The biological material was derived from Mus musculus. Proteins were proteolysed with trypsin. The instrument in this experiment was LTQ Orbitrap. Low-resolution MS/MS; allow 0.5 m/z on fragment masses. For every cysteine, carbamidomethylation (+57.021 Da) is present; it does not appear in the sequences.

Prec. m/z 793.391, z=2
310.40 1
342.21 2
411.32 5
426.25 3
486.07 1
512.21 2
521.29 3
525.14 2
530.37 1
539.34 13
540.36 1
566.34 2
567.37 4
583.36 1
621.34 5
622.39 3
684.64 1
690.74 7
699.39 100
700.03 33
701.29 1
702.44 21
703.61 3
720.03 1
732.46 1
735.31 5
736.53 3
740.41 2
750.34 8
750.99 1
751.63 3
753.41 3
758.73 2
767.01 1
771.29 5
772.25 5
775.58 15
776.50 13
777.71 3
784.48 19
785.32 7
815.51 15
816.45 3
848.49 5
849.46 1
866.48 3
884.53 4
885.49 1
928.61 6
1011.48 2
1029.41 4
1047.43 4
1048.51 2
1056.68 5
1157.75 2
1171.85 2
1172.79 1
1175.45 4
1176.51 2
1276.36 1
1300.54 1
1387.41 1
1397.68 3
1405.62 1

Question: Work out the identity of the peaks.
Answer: [(411.32, "y(3)"), (539.34, "y(4)"), (702.44, "y(5)"), (815.51, "y(6)"), (928.61, "y(7)"), (1056.68, "y(8)"), (1397.68, "y(11)"), (699.39, "y(11) 2+"), (750.34, "y(12) 2+"), (771.29, "b(7)"), (884.53, "b(8)"), (1047.43, "b(9)"), (521.29, "y(4)-H2O"), (753.41, "b(7)-H2O"), (866.48, "b(8)-H2O"), (1157.75, "b(10)-H2O"), (784.48, "precursor-H2O 2+"), (540.36, "y(4) M+1"), (703.61, "y(5) M+1"), (816.45, "y(6) M+1"), (885.49, "b(8) M+1"), (1048.51, "b(9) M+1")]

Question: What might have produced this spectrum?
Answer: STPEDQILYQTER(+6) (prob. 99%)

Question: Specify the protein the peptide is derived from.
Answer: Malectin (Mlec, Q6ZQI3), residues 90 to 102.